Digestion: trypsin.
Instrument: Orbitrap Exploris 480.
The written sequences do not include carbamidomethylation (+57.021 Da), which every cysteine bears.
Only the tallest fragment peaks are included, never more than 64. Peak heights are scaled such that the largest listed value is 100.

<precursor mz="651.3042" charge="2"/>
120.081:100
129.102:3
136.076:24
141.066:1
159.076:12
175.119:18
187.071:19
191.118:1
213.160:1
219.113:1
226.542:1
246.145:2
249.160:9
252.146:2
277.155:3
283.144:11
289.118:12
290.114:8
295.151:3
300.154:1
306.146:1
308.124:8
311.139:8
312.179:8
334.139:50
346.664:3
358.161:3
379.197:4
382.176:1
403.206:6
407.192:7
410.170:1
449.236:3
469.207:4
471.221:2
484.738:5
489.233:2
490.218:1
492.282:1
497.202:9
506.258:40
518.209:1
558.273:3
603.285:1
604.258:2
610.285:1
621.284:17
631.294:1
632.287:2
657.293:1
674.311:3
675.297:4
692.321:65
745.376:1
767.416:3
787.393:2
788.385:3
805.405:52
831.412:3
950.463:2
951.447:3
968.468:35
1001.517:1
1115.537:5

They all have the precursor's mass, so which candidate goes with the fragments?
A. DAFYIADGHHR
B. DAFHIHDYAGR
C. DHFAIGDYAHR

A - DAFYIADGHHR. Match counts for b and y ions: 17 for A, 8 for B and 3 for C.

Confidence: near certain, 99%
Fragment matches: y1 +R (175.119), y2 +H (312.179), y3 +H (449.236), y4 +G (506.258), y5 +D (621.284), y6 +A (692.321), y6 2+ (346.664), y7 +I (805.405), y7 2+ (403.206), y8 +Y (968.468), y8 2+ (484.738), y9 +F (1115.537), y9 2+ (558.273), b2 +DA (187.071), b3 +F (334.139), b4 +Y (497.202), b5 +I (610.285), y2-NH3 (295.151), y4-NH3 (489.233), y5-NH3 (604.258), y6-H2O (674.311), y6-NH3 (675.297), y7-H2O (787.393), y7-NH3 (788.385), y8-H2O (950.463), y8-NH3 (951.447), a2 (159.076), a3 (306.146), a4 (469.207), int. AF-CO (191.118), int. AF (219.113), int. YI-CO (249.160), int. YI (277.155), int. FY-CO (283.144), int. IAD (300.154), int. FY (311.139), int. AFY (382.176), imm F (120.081), imm Y (136.076)